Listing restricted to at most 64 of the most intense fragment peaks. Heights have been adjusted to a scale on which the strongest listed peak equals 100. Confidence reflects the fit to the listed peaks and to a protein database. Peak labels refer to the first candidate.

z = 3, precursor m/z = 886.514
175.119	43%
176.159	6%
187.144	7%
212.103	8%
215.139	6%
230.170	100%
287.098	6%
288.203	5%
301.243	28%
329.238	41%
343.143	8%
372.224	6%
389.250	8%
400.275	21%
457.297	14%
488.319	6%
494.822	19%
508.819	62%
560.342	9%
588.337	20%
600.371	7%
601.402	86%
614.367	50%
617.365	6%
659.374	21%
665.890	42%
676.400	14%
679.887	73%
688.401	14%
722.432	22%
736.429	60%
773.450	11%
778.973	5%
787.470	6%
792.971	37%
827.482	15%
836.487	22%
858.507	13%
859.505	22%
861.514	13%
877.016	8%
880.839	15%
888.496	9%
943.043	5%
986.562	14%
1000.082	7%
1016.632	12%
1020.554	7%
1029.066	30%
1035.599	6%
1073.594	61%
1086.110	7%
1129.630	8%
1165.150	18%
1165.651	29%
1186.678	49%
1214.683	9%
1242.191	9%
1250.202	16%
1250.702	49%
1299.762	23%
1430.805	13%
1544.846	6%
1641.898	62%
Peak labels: 175.119 = y1, 288.203 = y2, 389.250 = y3, 488.319 = y4, 601.402 = y5, 773.450 = y7, 986.562 = y9, 1073.594 = y10, 1186.678 = y11, 1299.762 = y12, 1430.805 = y13, 1544.846 = y14, 1641.898 = y15, 1000.082 = y16²⁺, 1035.599 = y17²⁺, 1129.630 = y19²⁺, 1165.150 = y20²⁺, 329.238 = b1, 400.275 = b2, 457.297 = b3, 588.337 = b4, 659.374 = b5, 1016.632 = b6, 508.819 = b6²⁺, 614.367 = b8²⁺, 679.887 = b9²⁺, 736.429 = b10²⁺, 792.971 = b11²⁺, 836.487 = b12²⁺, 943.043 = b14²⁺, 1029.066 = b16²⁺, 372.224 = y3-NH3, 827.482 = b12-H2O²⁺, 877.016 = b13-H2O²⁺, 1020.554 = b16-NH3²⁺, 301.243 = a1, 560.342 = a4, 880.839 = prec-NH3³⁺, 187.144 = int. TI-CO, 212.103 = int. PN, 215.139 = int. TI, 287.098 = int. NGD, 343.143 = int. PNM, 617.365 = int. GMAK(tmt), 230.170 = tag ion, 1165.651 = y20²⁺ 13C
Suggested sequence: (tmt)-VAGMAK(tmt)PNMIISVNGDLVTIR
Chance of being right: 99%
Theoretical neutral mass: 2656.5174 Da; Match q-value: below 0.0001; From protein: Fatty acid-binding protein, adipocyte (Fabp4, P04117); Location: 33-53; Neutral mass: 2656.520 Da; Residues whose order the peaks leave open: V13-N14, G15-D16

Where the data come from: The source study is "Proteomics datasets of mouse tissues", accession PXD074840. Sample from Mus musculus. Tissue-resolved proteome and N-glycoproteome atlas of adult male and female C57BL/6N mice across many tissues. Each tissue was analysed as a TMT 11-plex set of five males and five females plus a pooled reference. Conditions of this sample: strain: C57BL/6N; sex: male and female mixed in TMT set. Enzyme used for proteolysis: trypsin. Instrument: Orbitrap Exploris 240, HCD.